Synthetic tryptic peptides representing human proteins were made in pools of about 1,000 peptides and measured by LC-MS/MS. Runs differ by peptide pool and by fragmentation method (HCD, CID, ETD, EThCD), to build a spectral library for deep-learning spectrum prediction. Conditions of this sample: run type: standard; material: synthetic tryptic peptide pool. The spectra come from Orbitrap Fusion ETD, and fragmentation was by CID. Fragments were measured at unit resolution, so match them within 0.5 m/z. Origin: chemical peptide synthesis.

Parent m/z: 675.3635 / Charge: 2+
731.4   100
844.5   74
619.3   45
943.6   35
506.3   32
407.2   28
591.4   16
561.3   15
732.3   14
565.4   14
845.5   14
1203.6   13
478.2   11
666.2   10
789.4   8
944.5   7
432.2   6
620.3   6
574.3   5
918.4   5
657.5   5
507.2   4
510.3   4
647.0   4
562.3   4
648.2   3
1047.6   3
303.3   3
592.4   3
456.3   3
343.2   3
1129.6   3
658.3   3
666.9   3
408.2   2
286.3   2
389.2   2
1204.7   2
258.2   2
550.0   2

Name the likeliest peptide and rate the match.
GYWVIGLEEGVK
Reliability: confident, 99%
Alternatives: n/a

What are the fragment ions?
y7 731.4; y8 844.5; b5 619.3; y9 943.6; b4 506.3; b3 407.2; a5 591.4; y5 561.3; y7 isotope 732.3; y10++ 565.4; y8 isotope 845.5; b11 1203.6; a4 478.2; prec-H2O++ 666.2; b7 789.4; y9 isotope 944.5; y4 432.2; b5 isotope 620.3; b8 918.4; y6-NH3 657.5; b4 isotope 507.2; y11++ 647.0; y5 isotope 562.3; b9 1047.6; y3 303.3; y10 1129.6; b3 isotope 408.2; y3-NH3 286.3; b3-H2O 389.2; b11 isotope 1204.7

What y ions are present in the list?
y3, y4, y5, y7, y8, y9, y10 and y11.

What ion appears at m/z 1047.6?
m/z 1047.6 is identified as b9, representing the first 9 residues (GYWVIGLEE), charge 1+.

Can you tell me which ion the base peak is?
Ion: y7. m/z: 731.4. Corresponds to the last 7 residues (GLEEGVK), charge 1+.

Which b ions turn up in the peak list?
b3, b4, b5, b7, b8, b9 and b11.